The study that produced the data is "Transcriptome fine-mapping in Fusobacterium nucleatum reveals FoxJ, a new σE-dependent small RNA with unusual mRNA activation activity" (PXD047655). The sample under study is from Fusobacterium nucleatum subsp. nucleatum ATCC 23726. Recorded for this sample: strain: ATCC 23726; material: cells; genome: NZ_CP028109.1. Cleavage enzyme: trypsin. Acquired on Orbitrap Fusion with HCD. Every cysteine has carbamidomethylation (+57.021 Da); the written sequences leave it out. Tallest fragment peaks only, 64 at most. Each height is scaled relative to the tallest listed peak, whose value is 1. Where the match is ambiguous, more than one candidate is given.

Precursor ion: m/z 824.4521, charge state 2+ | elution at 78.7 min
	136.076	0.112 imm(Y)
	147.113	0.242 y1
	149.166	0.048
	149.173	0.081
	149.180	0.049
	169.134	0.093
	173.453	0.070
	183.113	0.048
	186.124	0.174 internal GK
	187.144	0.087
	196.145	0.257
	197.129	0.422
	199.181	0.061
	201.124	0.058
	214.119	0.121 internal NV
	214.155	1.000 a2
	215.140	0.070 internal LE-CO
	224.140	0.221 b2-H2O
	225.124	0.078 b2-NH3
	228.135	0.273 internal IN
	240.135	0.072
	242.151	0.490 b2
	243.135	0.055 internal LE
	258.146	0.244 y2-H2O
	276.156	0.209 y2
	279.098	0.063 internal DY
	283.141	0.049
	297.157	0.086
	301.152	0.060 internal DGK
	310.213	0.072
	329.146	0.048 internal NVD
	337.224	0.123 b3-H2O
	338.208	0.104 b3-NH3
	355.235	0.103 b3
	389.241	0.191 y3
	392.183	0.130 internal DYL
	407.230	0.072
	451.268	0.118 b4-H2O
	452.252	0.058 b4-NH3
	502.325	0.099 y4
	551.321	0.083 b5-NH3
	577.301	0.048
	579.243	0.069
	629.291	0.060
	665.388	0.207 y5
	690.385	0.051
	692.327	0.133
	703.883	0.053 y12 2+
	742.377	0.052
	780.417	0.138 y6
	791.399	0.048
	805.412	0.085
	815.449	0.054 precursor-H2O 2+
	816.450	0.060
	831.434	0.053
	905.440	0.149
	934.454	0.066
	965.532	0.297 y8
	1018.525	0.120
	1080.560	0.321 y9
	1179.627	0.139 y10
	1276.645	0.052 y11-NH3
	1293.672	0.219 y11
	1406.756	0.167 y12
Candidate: QIINVDGKDYLLEK 99%
Share of listed intensity explained: 70%
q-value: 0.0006
From protein: 3-oxoacid CoA-transferase, A subunit (ctfA, D5RCS0)
Residues: 132-145
Organism: Fusobacterium nucleatum
Order not shown by the fragments: Q1-I2, G7-K8